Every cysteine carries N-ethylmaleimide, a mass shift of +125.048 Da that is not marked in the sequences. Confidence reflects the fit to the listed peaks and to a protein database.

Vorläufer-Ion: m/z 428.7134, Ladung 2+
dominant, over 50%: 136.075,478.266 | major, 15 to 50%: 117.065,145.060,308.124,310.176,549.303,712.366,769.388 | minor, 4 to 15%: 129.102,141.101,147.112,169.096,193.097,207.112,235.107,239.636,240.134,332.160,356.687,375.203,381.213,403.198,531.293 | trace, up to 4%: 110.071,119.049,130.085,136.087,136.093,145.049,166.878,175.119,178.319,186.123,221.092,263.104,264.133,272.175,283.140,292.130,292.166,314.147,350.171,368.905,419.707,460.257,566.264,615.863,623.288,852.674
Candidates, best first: {"SGYAPAYK": "99%"}
Modifications: none
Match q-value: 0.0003
Observed mass: 855.412 Da
Fragment matches:
117.065,a2
129.102,y1-18
130.085,y1-17
136.075,imm(Y)
141.101,AP-28 internal
145.060,b2
147.112,y1
169.096,AP internal
193.097,GY-28 internal
207.112,YA-28 internal
221.092,GY internal
235.107,YA internal
239.636,y4(2+)
240.134,APA internal
292.130,GYA internal
292.166,y2-18
308.124,b3
310.176,y2
332.160,YAP internal
356.687,y6(2+)
381.213,y3
403.198,YAPA internal
419.707,prec-18(2+)
460.257,y4-18
478.266,y4
549.303,y5
712.366,y6
769.388,y7

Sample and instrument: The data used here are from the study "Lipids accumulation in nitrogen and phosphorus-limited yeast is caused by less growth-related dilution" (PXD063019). Organisms in this study: Yarrowia lipolytica and Rhodotorula toruloides. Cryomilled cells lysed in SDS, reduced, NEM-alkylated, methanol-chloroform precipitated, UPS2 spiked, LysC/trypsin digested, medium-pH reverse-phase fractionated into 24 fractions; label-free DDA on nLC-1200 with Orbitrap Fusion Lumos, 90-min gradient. The sample: strain: IFO0880; material: cells; method: label-free data-dependent acquisition, Orbitrap Fusion Lumos. The digest was prepared with trypsin. The data were collected using HCD fragmentation.